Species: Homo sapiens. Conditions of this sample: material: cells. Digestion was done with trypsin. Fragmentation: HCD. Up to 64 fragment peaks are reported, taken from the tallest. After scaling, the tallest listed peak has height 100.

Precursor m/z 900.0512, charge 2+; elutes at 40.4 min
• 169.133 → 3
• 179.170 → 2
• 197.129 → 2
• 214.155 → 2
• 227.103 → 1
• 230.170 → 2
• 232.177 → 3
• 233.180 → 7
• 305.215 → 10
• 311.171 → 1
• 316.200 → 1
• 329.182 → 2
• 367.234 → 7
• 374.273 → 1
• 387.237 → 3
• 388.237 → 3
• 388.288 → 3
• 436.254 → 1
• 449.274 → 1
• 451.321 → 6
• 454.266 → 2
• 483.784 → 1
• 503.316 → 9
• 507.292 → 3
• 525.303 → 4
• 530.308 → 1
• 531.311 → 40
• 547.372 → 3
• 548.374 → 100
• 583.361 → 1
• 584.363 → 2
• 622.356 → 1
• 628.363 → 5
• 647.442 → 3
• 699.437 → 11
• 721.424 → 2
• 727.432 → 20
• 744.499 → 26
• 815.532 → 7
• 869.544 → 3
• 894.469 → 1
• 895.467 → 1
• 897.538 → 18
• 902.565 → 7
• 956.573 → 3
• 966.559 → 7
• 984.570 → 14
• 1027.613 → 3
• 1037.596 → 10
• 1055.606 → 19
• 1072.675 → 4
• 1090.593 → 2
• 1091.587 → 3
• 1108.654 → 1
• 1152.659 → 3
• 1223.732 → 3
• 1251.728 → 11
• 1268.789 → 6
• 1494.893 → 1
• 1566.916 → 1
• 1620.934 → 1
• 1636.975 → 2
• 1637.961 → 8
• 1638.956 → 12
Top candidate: [Acetyl]-PEPVK[TMTpro]SAPVPK[TMTpro] (very strong)
Modified residues: acetylation on the N-terminus, a TMTpro tag on K5 and a TMTpro tag on K11 | Chemical formula: C71[13C]14H141N15[15N]4O22 | Calculated monoisotopic mass: 1798.0850 Da | Mass error: +1.6 ppm | Intensity explained: 58% | Bonds covered: 6 of 10 | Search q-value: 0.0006 | Source protein: Histone H2B type 1-M (H2BC14, Q99879) | Precursor neutral mass: 1798.088 Da
Fragment annotation: 451.321: y1 | 548.374: y2 | 647.442: y3 | 744.499: y4 | 815.532: y5 | 902.565: y6 | 897.538: b5 | 449.274: b5 2+ | 984.570: b6 | 1055.606: b7 | 1152.659: b8 | 1251.728: b9 | 966.559: b6-H2O | 483.784: b6-H2O 2+ | 1037.596: b7-H2O | 869.544: a5 | 956.573: a6 | 1027.613: a7 | 1223.732: a9 | 169.133: internal-PV-CO | 197.129: internal-PV | 227.103: internal-EP | 305.215: whole tag